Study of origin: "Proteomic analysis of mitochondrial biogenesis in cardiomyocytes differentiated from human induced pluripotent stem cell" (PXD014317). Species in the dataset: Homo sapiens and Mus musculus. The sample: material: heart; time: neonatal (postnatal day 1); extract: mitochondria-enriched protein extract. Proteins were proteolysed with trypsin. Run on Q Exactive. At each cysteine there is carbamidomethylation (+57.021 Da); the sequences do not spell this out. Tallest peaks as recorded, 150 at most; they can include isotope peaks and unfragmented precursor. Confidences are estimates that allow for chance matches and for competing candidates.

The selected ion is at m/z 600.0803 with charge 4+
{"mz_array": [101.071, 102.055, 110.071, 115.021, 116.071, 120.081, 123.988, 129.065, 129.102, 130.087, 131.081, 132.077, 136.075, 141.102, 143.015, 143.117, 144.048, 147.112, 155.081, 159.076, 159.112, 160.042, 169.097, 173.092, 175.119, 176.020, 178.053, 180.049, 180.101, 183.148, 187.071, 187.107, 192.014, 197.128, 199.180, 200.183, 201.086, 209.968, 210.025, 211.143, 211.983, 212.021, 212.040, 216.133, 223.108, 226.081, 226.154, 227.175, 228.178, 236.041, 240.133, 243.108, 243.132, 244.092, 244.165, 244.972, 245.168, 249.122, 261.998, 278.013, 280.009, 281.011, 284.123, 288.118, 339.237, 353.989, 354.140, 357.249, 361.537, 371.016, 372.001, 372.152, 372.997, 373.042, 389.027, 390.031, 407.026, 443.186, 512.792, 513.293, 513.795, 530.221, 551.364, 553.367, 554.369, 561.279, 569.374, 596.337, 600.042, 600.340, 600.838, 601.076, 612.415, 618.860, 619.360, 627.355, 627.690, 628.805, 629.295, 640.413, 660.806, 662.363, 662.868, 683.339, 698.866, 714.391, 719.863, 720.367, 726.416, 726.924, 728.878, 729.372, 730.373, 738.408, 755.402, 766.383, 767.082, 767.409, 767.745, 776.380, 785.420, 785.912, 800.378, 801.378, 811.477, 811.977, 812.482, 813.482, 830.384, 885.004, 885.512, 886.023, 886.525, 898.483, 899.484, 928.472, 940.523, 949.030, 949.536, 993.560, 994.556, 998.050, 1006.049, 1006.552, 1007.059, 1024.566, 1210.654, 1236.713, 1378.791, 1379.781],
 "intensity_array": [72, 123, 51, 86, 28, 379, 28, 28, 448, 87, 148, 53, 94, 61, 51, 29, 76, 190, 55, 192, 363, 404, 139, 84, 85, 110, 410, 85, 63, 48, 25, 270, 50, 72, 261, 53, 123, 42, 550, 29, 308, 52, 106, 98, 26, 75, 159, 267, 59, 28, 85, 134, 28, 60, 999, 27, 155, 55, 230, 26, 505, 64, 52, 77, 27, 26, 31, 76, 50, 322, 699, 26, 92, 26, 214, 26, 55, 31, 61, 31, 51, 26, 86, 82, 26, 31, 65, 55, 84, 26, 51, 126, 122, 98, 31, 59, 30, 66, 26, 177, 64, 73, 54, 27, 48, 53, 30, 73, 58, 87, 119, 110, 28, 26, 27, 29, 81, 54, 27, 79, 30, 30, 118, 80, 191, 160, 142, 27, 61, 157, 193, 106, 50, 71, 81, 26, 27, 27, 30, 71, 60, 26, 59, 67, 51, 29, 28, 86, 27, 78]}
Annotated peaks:
101.071 imm. Q
102.055 imm. E
120.081 imm. F
129.102 y1-H2O
130.087 y1-NH3
147.112 y1
159.112 a2
169.097 b2-H2O
187.107 b2
226.154 y2-H2O
240.133 b3-H2O
244.165 y2
245.168 y2 iso1
288.118 internal SAE
339.237 y3-H2O
354.140 internal ENQ-H2O
357.249 y3
372.152 internal ENQ
443.186 internal AENQ
553.367 y5
554.369 y5 iso1
618.860 y11²⁺
619.360 y11²⁺ iso1
629.295 b6
726.416 y13²⁺
726.924 y13²⁺ iso1
785.420 b15-NH3²⁺
811.477 y15²⁺
811.977 y15²⁺ iso1
812.482 y15²⁺ iso2
885.004 y16²⁺
885.512 y16²⁺ iso1
898.483 y8
899.484 y8 iso1
940.523 y17-NH3²⁺
949.030 y17²⁺
949.536 y17²⁺ iso1
1006.049 y18²⁺
1006.552 y18²⁺ iso1
1007.059 y18²⁺ iso2
1236.713 y11
Peptide: VSAENQFGISKPLKSEEPVIPK 0.99
Modifications: none
Chemical formula: C108H177N27O34
Mass error: -1.3 ppm
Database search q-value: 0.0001
Source protein: Titin (Ttn, A2ASS6)
Taxon: Mus musculus